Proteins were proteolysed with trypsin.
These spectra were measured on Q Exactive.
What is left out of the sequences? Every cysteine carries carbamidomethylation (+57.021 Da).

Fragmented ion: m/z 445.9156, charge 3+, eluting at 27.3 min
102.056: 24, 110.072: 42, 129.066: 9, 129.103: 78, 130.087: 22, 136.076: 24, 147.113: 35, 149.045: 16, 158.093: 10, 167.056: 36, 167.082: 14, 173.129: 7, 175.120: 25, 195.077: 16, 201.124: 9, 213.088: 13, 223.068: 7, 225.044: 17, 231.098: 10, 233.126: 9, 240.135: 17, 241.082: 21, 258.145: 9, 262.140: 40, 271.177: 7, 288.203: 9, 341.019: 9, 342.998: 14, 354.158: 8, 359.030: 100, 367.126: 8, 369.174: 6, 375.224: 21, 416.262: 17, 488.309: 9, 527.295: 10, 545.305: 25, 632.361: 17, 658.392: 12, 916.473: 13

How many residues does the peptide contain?
The peptide has 10 residues.

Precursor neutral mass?
Applying (m/z − 1.00728) × 3 yields 1334.725 Da.

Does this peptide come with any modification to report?
No, there is none to report.

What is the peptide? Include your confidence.
KYKEELEQLR (prob. 0.99)

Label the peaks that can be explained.
102.06 (immonium E), 136.08 (immonium Y), 158.09 (y1-NH3), 175.12 (y1), 271.18 (y2-NH3), 288.20 (y2), 416.26 (y3), 527.30 (y4-H2O), 545.31 (y4), 658.39 (y5), 916.47 (y7)

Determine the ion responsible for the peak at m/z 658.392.
The ion y5 accounts for m/z 658.392: the last 5 residues (LEQLR), charge 1+.

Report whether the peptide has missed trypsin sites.
missed=2; after K1 and K3.